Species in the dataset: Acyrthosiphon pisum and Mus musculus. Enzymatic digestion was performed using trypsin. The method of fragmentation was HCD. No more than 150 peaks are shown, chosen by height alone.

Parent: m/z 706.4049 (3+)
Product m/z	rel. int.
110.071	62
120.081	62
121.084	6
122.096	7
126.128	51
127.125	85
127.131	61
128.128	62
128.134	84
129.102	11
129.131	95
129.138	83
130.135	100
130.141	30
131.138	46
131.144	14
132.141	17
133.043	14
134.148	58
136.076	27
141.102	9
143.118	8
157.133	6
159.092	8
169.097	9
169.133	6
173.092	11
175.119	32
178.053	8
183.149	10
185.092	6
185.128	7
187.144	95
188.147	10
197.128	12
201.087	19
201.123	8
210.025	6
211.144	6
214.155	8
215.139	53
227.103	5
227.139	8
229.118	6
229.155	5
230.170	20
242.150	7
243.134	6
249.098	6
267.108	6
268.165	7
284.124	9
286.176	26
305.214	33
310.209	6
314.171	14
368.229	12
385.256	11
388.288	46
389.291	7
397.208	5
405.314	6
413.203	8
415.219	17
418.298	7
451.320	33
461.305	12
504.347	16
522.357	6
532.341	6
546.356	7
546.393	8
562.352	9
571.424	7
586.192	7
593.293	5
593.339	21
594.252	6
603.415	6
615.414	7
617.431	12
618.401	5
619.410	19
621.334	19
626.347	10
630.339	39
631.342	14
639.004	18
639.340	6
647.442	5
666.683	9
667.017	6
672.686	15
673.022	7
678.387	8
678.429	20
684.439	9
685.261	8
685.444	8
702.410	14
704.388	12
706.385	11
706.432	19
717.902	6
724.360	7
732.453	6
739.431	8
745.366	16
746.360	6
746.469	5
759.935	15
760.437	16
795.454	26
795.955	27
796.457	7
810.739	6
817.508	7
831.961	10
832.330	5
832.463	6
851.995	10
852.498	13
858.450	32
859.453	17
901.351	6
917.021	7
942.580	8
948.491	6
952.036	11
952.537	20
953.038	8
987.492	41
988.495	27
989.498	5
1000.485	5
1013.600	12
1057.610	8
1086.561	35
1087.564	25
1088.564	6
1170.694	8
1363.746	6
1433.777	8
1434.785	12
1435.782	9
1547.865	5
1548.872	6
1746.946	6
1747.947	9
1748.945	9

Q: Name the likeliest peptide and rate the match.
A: TLAEIAK[TMTpro]VELDNMPLR
Conf.: very strong
Other candidates: nothing close

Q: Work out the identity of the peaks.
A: 126.128 -> reporter | 127.125 -> reporter | 127.131 -> reporter | 128.128 -> reporter | 128.134 -> reporter | 129.131 -> reporter | 129.138 -> reporter | 130.135 -> reporter | 130.141 -> reporter | 131.138 -> reporter | 131.144 -> reporter | 132.141 -> reporter | 134.148 -> reporter | 175.119 -> y1 | 187.144 -> a2 | 188.147 -> a2 isotope | 197.128 -> b2-18 | 215.139 -> b2 | 268.165 -> b3-18 | 286.176 -> b3 | 305.214 -> intact tag | 314.171 -> LAE internal | 368.229 -> y3-17 | 385.256 -> y3 | 397.208 -> b4-18 | 415.219 -> b4 | 603.415 -> AK[TMTpro]V internal | 617.431 -> IAK[TMTpro] internal | 630.339 -> y5 | 631.342 -> y5 isotope | 732.453 -> AK[TMTpro]VE internal | 745.366 -> y6 | 746.469 -> EIAK[TMTpro] internal | 759.935 -> y10^2 | 760.437 -> y10^2 isotope | 795.454 -> y11^2 | 795.955 -> y11^2 isotope | 796.457 -> y11^2 2nd isotope | 851.995 -> y12^2 | 852.498 -> y12^2 isotope | 858.450 -> y7 | 859.453 -> y7 isotope | 952.036 -> y14^2 | 952.537 -> y14^2 isotope | 953.038 -> y14^2 2nd isotope | 987.492 -> y8 | 988.495 -> y8 isotope | 989.498 -> y8 2nd isotope | 1086.561 -> y9 | 1087.564 -> y9 isotope | 1088.564 -> y9 2nd isotope

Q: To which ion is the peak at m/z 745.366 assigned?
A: The ion y6 accounts for m/z 745.366: the last 6 residues (DNMPLR), charge 1+.

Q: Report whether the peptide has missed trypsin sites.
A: It contains 1, located after K7.

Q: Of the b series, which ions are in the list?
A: b2, b3 and b4.